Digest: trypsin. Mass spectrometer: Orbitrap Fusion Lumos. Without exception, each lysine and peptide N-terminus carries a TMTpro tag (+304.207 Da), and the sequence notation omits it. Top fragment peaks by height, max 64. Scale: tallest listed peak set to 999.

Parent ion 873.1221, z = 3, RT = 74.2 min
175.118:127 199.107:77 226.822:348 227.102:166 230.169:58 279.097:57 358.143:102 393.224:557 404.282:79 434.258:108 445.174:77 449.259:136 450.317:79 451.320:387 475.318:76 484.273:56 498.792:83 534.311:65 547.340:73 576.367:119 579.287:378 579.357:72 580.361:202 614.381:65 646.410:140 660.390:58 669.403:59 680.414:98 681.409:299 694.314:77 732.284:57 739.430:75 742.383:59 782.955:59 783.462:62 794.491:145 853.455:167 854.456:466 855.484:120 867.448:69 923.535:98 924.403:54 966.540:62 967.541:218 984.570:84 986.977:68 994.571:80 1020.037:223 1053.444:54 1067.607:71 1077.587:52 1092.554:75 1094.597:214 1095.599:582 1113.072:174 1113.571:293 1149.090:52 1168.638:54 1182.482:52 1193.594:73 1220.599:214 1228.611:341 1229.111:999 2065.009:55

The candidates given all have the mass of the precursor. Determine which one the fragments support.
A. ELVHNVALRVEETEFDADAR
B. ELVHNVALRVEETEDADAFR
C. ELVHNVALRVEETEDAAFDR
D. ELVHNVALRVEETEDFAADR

Candidate B.

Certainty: 99%
Interpreted peaks: 175.118 [y1] | 393.224 [y3] | 434.258 [b1] | 449.259 [b5++] | 498.792 [b6++] | 534.311 [b7++] | 547.340 [b2] | 579.287 [y5] | 646.410 [b3] | 660.390 [b9-NH3++] | 694.314 [y6] | 782.955 [b11++] | 783.462 [b4] | 867.448 [precursor-NH3+++] | 924.403 [y8] | 1020.037 [b15++] | 1053.444 [y9] | 1067.607 [b7] | 1092.554 [y19++] | 1113.072 [b17++] | 1113.571 [b17++ 13C] | 1182.482 [y10]